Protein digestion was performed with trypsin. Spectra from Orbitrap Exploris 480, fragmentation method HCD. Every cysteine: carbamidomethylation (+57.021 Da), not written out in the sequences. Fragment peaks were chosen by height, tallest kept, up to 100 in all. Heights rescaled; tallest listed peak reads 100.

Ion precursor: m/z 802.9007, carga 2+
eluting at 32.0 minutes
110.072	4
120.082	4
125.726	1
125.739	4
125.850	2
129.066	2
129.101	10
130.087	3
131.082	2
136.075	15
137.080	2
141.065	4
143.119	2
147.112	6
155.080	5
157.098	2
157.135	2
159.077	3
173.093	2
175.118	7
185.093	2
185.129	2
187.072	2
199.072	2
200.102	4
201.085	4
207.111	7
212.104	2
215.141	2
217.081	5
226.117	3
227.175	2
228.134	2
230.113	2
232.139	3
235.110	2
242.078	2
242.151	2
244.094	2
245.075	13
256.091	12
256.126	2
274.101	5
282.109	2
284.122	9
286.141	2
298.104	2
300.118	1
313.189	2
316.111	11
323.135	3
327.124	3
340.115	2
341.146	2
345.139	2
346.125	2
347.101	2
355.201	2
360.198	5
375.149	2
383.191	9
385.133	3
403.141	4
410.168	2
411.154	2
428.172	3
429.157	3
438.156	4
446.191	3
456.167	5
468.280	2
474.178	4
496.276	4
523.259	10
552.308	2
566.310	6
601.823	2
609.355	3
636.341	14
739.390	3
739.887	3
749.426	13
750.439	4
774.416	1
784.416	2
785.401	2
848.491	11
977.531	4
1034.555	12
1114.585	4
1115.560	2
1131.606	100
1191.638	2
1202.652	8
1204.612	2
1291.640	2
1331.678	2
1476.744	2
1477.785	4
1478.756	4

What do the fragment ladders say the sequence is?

With a charge of 2+, the precursor at m/z 802.9007 amounts to 1603.787 Da as a neutral molecule.

y ions read from the C-terminal end; the starting point is water plus a proton (19.018):
y1 175.118: +156.100 = R
y2 232.139: +57.021 = G
y3 360.198: +128.059 = Q
y4 523.259: +163.061 = Y
y5 636.341: +113.082 = L/I
y6 749.426: +113.085 = L/I
y7 848.491: +99.065 = V
y8 977.531: +129.040 = E
y9 1034.555: +57.024 = G
y10 1131.606: +97.051 = P
y11 1202.652: +71.046 = A
y12 1331.678: +129.026 = E
From the end of the y ladder to the whole peptide (MH+): 273.12 = tentatively C(+57.02) + L/I, or S + W, order unknown

b series, read from the N-terminus, starting from a proton (1.007):
b2 159.077: +158.070 = tentatively A + S, or G + T, order unknown
b3 274.101: +115.024 = D
b4 403.141: +129.040 = E
b5 474.178: +71.037 = A

Combined: <gap 158.070>DEAPGEVLLYQGR. These steps give only the mass of each gap. Leu and Ile weigh the same, so both are written L.

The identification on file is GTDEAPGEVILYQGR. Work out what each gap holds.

158.070 = GT (calculated 158.069)
The peptide's calculated mass is 1603.784 Da.

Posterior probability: 0.99
Fragment assignments: 131.08 a2 | 136.08 imm(Y) | 137.08 imm(Y) 13C | 141.07 b2-H2O | 155.08 internal PG | 159.08 b2 | 173.09 internal EA-CO | 175.12 y1 | 201.09 internal EA | 217.08 internal TD | 226.12 internal APG | 227.18 internal IL | 232.14 y2 | 245.08 internal DE | 256.09 b3-H2O | 274.10 b3 | 284.12 internal PGE | 316.11 internal DEA | 360.20 y3 | 375.15 a4 | 383.19 internal PGEV | 385.13 b4-H2O | 403.14 b4 | 456.17 b5-H2O | 474.18 b5 | 496.28 internal PGEVI | 523.26 y4 | 566.31 y10++ | 601.82 y11++ | 609.36 internal PGEVIL | 636.34 y5 | 749.43 y6 | 848.49 y7 | 977.53 y8 | 1034.56 y9 | 1114.59 y10-NH3 | 1131.61 y10 | 1202.65 y11 | 1331.68 y12